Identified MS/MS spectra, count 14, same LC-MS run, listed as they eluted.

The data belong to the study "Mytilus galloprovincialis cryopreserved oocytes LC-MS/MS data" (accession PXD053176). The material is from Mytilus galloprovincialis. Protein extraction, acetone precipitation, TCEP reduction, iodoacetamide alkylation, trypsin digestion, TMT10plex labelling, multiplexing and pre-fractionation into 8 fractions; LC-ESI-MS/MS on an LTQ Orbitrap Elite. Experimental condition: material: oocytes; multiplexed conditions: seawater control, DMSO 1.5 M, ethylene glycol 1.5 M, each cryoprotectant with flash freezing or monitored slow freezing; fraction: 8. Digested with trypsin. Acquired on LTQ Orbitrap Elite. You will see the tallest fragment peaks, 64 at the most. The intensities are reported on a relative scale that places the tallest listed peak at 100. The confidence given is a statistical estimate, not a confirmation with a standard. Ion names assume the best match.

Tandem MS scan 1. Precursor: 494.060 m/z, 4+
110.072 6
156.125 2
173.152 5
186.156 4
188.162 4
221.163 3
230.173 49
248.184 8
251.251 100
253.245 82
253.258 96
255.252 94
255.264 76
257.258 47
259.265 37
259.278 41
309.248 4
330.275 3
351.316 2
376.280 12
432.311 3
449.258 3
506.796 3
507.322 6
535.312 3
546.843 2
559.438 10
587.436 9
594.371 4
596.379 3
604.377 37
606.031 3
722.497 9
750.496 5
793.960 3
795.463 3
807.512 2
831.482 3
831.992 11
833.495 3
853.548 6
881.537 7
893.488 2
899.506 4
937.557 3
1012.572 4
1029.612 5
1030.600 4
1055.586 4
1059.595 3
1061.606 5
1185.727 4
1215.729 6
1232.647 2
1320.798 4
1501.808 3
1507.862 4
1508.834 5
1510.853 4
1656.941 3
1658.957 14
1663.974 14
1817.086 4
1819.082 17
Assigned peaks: 376.280: y1, 507.322: y2, 604.377: y3, 546.843: y5++, 587.436: b1, 750.496: b2, 881.537: b3, 1012.572: b4, 506.796: b4++, 559.438: a1, 722.497: a2, 853.548: a3, 230.173: whole tag
Interpretation: (tmt)-K(tmt)YMMK(tmt)PMK(tmt) (probable, 90%)
Chemical formula: C79[13C]16H161N15[15N]4O18S3
Calculated monoisotopic mass: 1972.1847 Da
Observed mass: 1972.211 Da

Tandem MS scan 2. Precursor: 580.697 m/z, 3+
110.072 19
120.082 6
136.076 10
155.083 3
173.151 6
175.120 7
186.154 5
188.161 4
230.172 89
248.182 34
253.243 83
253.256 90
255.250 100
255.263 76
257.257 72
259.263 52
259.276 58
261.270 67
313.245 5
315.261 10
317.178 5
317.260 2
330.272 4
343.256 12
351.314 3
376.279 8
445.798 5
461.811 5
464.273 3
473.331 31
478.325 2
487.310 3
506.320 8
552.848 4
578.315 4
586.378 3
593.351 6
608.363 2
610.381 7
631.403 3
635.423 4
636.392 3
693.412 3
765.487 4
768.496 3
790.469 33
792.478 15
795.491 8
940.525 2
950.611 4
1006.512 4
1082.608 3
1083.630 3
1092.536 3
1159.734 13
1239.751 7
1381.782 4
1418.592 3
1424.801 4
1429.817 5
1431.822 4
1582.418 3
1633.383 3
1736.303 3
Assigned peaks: 376.279: y1, 473.331: y2, 636.392: y3, 693.412: y4, 790.469: y5, 343.256: b1, 506.320: b2, 593.351: b3, 950.611: b4, 552.848: b6++, 315.261: a1, 478.325: a2, 136.076: imm. Y, 230.172: whole tag
Interpretation: (tmt)-LYSK(tmt)PGYPK(tmt) (probable, 90%)
Chemical formula: C75[13C]12H137N14[15N]3O19
Calculated monoisotopic mass: 1739.0590 Da
Observed mass: 1739.069 Da

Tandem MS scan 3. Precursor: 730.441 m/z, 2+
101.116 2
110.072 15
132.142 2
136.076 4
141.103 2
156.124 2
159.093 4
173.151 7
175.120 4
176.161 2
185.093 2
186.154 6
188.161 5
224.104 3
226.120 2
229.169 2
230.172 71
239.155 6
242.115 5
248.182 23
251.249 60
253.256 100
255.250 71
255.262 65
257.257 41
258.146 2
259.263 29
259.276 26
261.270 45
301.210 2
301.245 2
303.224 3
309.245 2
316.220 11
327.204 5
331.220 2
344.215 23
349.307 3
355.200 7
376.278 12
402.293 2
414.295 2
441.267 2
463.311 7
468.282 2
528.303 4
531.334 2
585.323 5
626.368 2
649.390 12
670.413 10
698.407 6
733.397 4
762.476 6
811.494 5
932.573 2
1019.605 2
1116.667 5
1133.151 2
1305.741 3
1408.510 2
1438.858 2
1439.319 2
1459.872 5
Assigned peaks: 376.278: y1, 463.311: y2, 649.390: y3, 762.476: y4, 932.573: y6, 1019.605: y7, 1116.667: y8, 344.215: b1, 441.267: b2, 528.303: b3, 585.323: b4, 698.407: b5, 811.494: b6, 316.220: a1, 670.413: a5, 1459.872: prec, 159.093: imm. W, 230.172: whole tag
Interpretation: (tmt)-NPSGIIWSK(tmt) (probable, 90%)
Chemical formula: C62[13C]8H112N14[15N]2O17
Calculated monoisotopic mass: 1458.8600 Da
Observed mass: 1458.867 Da

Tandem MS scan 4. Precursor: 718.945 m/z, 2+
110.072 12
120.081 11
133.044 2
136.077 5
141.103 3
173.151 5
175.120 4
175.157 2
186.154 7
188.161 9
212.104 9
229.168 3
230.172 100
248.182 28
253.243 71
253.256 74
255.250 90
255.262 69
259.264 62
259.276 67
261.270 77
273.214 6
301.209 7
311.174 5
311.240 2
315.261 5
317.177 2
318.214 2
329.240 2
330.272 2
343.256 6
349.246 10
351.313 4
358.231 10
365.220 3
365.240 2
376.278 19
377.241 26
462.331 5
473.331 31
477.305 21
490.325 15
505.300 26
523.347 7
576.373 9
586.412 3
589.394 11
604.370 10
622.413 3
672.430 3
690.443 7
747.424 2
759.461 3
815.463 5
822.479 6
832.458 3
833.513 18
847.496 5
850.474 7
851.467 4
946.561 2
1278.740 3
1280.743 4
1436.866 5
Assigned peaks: 376.278: y1, 523.347: y2, 622.413: y3, 833.513: y5, 301.209: b1, 358.231: b2, 505.300: b3, 604.370: b4, 815.463: b6, 273.214: a1, 477.305: a3, 576.373: a4, 1436.866: prec, 120.081: imm. F, 230.172: whole tag
Interpretation: (tmt)-AGFVPNVFK(tmt) (probable, 90%)
Chemical formula: C64[13C]8H111N13[15N]2O15
Calculated monoisotopic mass: 1435.8593 Da
Observed mass: 1435.875 Da

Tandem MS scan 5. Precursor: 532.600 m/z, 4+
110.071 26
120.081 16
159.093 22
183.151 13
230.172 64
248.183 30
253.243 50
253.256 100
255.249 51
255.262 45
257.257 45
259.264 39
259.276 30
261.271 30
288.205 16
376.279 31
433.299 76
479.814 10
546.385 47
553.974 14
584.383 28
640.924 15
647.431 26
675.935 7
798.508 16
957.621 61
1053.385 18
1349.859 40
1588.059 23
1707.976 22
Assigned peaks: 376.279: y1, 433.299: y2, 546.385: y3, 647.431: y4, 957.621: b4, 584.383: b6++, 640.924: b7++, 1349.859: b8-H2O, 675.935: b8-NH3++, 230.172: whole tag
Interpretation: (tmt)-ELK(tmt)QPLLSLTLGK(tmt) (confident, 99%)
Chemical formula: C90[13C]12H178N19[15N]3O25
Calculated monoisotopic mass: 2126.3647 Da
Observed mass: 2126.371 Da

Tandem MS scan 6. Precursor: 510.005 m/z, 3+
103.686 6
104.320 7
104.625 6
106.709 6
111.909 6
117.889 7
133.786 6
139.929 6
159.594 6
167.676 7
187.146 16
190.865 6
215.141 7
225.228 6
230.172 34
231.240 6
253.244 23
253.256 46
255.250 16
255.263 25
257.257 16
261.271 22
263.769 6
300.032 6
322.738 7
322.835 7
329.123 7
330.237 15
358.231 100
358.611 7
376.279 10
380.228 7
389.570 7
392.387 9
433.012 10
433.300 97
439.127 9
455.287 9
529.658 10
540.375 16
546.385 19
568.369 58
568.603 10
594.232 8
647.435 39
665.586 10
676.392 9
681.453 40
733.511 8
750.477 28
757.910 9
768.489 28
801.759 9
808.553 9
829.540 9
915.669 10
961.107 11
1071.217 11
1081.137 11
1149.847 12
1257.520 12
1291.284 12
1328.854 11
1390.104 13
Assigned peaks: 376.279: y1, 433.300: y2, 546.385: y3, 647.435: y4, 358.231: b1, 455.287: b2, 568.369: b3, 681.453: b4, 768.489: b5, 829.540: y6-H2O, 750.477: b5-H2O, 330.237: a1, 540.375: a3, 187.146: int(LT-CO), 215.141: int(LT), 230.172: whole tag
Interpretation: (tmt)-QPLLSLTLGK(tmt) (confident, 99%)
Chemical formula: C65[13C]8H128N14[15N]2O18
Calculated monoisotopic mass: 1526.9802 Da
Observed mass: 1526.993 Da

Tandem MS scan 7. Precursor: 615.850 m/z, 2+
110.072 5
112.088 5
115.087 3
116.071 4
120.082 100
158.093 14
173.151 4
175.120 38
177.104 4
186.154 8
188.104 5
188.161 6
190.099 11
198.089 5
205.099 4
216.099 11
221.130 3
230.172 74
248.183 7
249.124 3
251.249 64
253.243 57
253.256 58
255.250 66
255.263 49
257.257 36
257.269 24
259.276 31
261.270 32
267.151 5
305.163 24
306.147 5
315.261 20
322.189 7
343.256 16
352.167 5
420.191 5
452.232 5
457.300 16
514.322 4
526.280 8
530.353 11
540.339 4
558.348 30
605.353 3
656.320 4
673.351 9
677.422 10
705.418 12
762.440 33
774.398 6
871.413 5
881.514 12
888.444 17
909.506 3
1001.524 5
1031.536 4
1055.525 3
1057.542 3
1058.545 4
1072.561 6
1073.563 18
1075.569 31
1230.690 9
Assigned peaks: 175.120: y1, 322.189: y2, 526.280: y4, 673.351: y5, 774.398: y6, 888.444: y7, 343.256: b1, 457.300: b2, 558.348: b3, 705.418: b4, 762.440: b5, 909.506: b6, 158.093: y1-NH3, 305.163: y2-NH3, 452.232: y3-NH3, 656.320: y5-NH3, 871.413: y7-NH3, 540.339: b3-H2O, 315.261: a1, 530.353: a3, 677.422: a4, 881.514: a6, 1230.690: prec, 306.147: int(TFG), 352.167: int(FGF), 420.191: int(NTFG), 112.088: imm. R-NH3, 120.082: imm. F, 230.172: whole tag
Interpretation: (tmt)-INTFGFFR (confident, 99%)
Chemical formula: C57[13C]4H88N13[15N]O13
Calculated monoisotopic mass: 1229.6760 Da
Observed mass: 1229.685 Da

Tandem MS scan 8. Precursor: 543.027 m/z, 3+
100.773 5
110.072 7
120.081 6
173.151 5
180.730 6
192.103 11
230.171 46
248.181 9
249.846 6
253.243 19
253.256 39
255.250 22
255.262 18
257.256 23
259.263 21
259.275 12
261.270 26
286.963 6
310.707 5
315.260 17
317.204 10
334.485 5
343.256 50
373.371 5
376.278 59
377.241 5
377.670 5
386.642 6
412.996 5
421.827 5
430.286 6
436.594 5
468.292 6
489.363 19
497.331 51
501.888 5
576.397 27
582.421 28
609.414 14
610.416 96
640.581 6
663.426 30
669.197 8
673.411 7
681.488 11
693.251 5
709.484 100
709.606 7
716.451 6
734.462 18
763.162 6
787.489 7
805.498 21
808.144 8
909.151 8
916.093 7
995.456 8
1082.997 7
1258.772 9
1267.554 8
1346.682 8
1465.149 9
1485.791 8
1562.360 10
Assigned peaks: 376.278: y1, 489.363: y2, 576.397: y3, 663.426: y4, 734.462: y5, 805.498: y6, 343.256: b1, 497.331: b3, 610.416: b4, 709.484: b5, 716.451: y5-H2O, 787.489: y6-H2O, 315.260: a1, 582.421: a4, 681.488: a5, 230.171: whole tag
Interpretation: (tmt)-IPGIVIAASSIK(tmt) (confident, 99%)
Chemical formula: C70[13C]8H137N15[15N]2O19
Calculated monoisotopic mass: 1626.0486 Da
Observed mass: 1626.059 Da

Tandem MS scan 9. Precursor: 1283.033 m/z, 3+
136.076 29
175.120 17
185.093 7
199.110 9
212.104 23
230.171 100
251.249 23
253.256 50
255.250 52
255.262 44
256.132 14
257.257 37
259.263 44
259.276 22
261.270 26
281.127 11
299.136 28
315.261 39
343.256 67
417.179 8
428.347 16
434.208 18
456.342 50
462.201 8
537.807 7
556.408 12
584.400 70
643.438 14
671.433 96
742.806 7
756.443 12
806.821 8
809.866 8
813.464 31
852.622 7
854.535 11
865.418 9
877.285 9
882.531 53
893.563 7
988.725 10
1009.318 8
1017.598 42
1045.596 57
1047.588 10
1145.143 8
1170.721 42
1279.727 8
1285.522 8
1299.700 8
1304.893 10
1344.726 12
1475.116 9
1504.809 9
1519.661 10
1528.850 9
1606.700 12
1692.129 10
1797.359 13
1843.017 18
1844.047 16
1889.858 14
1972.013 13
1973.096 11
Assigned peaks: 175.120: y1, 756.443: y7, 813.464: y8, 1170.721: y9, 1844.047: y14, 1973.096: y15, 343.256: b1, 456.342: b2, 584.400: b3, 671.433: b4, 882.531: b6, 1045.596: b7, 315.261: a1, 428.347: a2, 556.408: a3, 643.438: a4, 854.535: a6, 1017.598: a7, 185.093: int(SP), 199.110: int(PT), 212.104: int(PN), 256.132: int(PTG), 281.127: int(SPN-H2O), 299.136: int(SPN), 462.201: int(SPNY), 136.076: imm. Y, 230.171: whole tag
Interpretation: (tmt)-LIQSPNYPSNYPTGLEC(cam)TWLIK(tmt)GPANSLVR (probable, 90%)
Chemical formula: C169[13C]8H278N42[15N]2O49S
Calculated monoisotopic mass: 3846.0544 Da
Observed mass: 3846.077 Da

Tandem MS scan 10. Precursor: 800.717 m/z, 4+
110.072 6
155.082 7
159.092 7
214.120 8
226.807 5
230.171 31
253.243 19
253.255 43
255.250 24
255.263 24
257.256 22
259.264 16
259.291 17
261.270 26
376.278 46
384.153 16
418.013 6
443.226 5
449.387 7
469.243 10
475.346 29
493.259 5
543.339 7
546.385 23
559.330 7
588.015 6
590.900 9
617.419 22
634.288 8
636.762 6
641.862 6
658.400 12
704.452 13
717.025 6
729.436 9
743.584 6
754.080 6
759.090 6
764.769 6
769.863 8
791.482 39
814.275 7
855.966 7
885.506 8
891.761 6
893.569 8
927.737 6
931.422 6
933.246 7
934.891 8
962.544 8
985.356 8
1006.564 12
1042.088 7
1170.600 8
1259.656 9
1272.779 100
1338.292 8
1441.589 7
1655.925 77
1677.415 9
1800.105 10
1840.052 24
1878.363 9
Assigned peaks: 376.278: y1, 475.346: y2, 546.385: y3, 617.419: y4, 704.452: y5, 791.482: y6, 559.330: b3, 658.400: b4, 729.436: b5, 1272.779: b7, 1655.925: b11, 1840.052: b13, 1006.564: b15++, 1042.088: b16++, 962.544: b14-NH3++, 214.120: int(AAA), 384.153: int(PDGN), 159.092: imm. W, 230.171: whole tag
Interpretation: (tmt)-TEVVAWK(tmt)PDGNIATAAAAALSSAAVK(tmt) (confident, 99%)
Chemical formula: C135[13C]12H242N33[15N]3O42
Calculated monoisotopic mass: 3198.8221 Da
Observed mass: 3198.839 Da

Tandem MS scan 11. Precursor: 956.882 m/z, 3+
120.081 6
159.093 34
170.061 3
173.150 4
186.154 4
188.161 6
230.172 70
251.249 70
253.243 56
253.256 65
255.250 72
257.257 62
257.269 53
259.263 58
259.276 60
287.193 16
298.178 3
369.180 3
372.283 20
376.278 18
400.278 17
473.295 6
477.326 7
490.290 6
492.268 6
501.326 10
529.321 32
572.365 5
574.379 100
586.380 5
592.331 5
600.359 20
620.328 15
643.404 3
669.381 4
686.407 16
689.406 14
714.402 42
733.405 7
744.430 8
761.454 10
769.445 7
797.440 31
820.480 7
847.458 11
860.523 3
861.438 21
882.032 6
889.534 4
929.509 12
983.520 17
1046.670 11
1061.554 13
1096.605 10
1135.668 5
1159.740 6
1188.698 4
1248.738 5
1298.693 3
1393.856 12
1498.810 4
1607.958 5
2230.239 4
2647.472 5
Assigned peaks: 376.278: y1, 477.326: y2, 574.379: y3, 689.406: y4, 1046.670: y5, 1393.856: y8, 287.193: b1, 400.278: b2, 529.321: b3, 600.359: b4, 714.402: b5, 861.438: b6, 797.440: b6-CH4SO, 983.520: b7-CH4SO, 1096.605: b8-CH4SO, 1298.693: b10-CH4SO, 1498.810: b12-CH4SO, 372.283: a2, 501.326: a3, 572.365: a4, 686.407: a5, 586.380: int(IK(tmt)D), 120.081: imm. F, 159.093: imm. W, 230.172: whole tag
Interpretation: (tmt)-GIEANM(ox)WLTTLSFIK(tmt)DPTK(tmt) (confident, 99%)
Chemical formula: C123[13C]12H217N26[15N]3O36S
Calculated monoisotopic mass: 2867.6075 Da
Observed mass: 2867.624 Da

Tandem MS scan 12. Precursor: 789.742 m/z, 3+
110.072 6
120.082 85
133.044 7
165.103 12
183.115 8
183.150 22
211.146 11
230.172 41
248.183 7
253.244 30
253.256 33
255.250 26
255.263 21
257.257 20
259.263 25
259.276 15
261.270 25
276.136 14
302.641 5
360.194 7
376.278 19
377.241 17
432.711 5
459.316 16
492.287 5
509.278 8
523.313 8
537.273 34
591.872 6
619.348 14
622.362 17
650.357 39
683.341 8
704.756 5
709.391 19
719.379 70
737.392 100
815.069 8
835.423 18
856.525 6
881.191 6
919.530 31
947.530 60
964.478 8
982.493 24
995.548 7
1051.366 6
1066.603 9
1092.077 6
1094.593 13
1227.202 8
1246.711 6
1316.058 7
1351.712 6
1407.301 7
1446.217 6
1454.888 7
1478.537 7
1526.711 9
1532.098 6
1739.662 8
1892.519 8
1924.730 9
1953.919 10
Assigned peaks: 376.278: y1, 523.313: y2, 683.341: y3, 377.241: b1, 537.273: b2, 650.357: b3, 737.392: b4, 947.530: b6, 1094.593: b7, 459.316: y2-CH4SO, 619.348: y3-CH4SO, 835.423: y5-CH4SO, 982.493: y6-CH4SO, 719.379: b4-H2O, 509.278: a2, 622.362: a3, 709.391: a4, 919.530: a6, 1066.603: a7, 183.150: int(PI-CO), 211.146: int(PI), 276.136: int(FQ), 120.082: imm. F, 133.044: imm. C(cam), 230.172: whole tag
Interpretation: (tmt)-FC(cam)LSPIFQVFDTC(cam)M(ox)K(tmt) (confident, 99%)
Chemical formula: C102[13C]8H169N21[15N]2O28S3
Calculated monoisotopic mass: 2366.1879 Da
Observed mass: 2366.204 Da

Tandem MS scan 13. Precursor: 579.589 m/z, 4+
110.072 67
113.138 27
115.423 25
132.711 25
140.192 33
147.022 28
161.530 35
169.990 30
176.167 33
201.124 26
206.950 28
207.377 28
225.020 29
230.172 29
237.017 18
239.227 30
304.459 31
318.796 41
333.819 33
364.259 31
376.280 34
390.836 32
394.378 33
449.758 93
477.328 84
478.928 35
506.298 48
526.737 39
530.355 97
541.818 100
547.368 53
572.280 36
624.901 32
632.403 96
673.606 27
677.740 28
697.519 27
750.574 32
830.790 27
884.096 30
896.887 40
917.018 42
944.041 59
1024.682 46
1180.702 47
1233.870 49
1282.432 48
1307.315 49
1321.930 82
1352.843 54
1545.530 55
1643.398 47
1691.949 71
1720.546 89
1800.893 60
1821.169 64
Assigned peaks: 376.280: y1, 477.328: y2, 632.403: b4, 449.758: b6++, 506.298: b7++, 541.818: b8++, 530.355: y3-H2O, 110.072: imm. H, 230.172: whole tag
Interpretation: (tmt)-IFAAHELAAIIDAAMATK(tmt) (probable, 90%)
Chemical formula: C100[13C]8H177N23[15N]2O28S
Calculated monoisotopic mass: 2314.3125 Da
Observed mass: 2314.327 Da

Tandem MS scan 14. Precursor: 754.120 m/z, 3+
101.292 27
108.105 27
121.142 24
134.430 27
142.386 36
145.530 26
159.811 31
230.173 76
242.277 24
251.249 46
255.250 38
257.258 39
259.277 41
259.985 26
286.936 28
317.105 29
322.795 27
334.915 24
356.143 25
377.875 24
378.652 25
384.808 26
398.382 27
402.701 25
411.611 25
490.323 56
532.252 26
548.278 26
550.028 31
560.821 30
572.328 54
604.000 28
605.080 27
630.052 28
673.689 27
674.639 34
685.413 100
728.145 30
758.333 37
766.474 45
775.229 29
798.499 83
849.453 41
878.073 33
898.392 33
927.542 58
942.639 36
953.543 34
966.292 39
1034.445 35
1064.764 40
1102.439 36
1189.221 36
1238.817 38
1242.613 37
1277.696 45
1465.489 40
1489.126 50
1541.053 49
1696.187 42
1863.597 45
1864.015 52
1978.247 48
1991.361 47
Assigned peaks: 490.323: y2, 766.474: y4, 572.328: b3, 685.413: b4, 798.499: b5, 927.542: b6, 230.173: whole tag
Interpretation: (tmt)-LDNLLEQVNILYLNK(tmt) (probable, 90%)
Chemical formula: C98[13C]8H176N22[15N]2O29
Calculated monoisotopic mass: 2259.3244 Da
Observed mass: 2259.338 Da